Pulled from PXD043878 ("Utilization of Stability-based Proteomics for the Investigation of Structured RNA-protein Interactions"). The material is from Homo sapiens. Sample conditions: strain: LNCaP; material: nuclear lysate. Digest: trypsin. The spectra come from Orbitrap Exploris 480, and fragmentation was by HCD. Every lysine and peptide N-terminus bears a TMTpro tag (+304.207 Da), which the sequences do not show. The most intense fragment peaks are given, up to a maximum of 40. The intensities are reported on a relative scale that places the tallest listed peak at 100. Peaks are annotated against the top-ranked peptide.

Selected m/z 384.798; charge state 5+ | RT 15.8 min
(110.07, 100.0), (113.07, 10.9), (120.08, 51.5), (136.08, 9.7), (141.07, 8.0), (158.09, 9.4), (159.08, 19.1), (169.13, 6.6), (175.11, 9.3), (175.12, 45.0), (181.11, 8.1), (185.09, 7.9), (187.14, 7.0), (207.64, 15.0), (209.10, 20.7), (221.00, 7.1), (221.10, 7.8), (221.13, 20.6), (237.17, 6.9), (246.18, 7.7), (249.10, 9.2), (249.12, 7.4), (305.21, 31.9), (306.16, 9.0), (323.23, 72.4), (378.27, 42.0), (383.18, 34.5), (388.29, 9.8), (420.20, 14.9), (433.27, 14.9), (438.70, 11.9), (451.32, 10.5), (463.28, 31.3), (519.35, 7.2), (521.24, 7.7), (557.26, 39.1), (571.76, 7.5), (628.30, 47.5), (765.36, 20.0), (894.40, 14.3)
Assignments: y1 = 175.12 | y2 = 306.16 | y3 = 420.20 | y4 = 557.26 | y5 = 628.30 | y6 = 765.36 | y6++ = 383.18 | y7 = 894.40 | y8++ = 521.24 | y9++ = 571.76 | b2 = 463.28 | y1-NH3 = 158.09 | y7-H2O++ = 438.70 | a1 = 378.27 | internal GT-H2O = 141.07 | internal GT = 159.08 | internal HA-CO = 181.11 | internal HA = 209.10 | internal TF-CO = 221.13 | internal TF = 249.12 | H immonium = 110.07 | F immonium = 120.08 | tag ion = 305.21
Peptide call: TGTITTFEHAHNMR
Match probability: 99%
Mods: only the fixed ones
Share of listed intensity explained: 73%
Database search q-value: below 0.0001